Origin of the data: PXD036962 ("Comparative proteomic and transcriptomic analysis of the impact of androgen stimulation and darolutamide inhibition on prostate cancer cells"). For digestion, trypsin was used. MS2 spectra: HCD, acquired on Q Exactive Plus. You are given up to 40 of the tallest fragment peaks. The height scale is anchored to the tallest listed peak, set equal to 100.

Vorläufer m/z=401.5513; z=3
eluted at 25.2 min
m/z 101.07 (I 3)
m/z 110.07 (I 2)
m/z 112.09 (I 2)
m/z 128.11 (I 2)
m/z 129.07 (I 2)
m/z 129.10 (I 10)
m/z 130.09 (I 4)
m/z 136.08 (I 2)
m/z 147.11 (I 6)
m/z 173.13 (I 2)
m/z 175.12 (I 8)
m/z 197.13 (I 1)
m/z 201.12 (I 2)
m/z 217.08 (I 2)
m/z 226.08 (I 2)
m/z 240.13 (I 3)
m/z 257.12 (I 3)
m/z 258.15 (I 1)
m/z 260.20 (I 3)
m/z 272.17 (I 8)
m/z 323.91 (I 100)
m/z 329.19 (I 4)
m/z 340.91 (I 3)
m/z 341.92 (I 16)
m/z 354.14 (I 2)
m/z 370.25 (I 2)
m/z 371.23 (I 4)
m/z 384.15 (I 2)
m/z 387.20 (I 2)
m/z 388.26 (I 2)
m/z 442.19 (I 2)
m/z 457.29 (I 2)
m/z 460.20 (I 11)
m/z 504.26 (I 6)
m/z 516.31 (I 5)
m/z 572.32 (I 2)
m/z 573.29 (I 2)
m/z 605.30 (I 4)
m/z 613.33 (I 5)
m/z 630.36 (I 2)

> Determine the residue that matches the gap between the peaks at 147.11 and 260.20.
With a residue mass of 113.08, leucine or isoleucine (L/I) matches the gap of 113.09.

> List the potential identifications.
1. KESDLNGAQIK (99%)

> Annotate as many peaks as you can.
101.07 → imm(Q)
129.10 → y1-H2O+
130.09 → y1-NH3+
147.11 → y1+
240.13 → b2-H2O+
258.15 → b2+
260.20 → y2+
370.25 → y3-H2O+
371.23 → y3-NH3+
388.26 → y3+
442.19 → b4-H2O+
460.20 → b4+
516.31 → y5+
573.29 → b5+
613.33 → y6-NH3+
630.36 → y6+

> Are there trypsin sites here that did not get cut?
The sequence shows 1: after K1.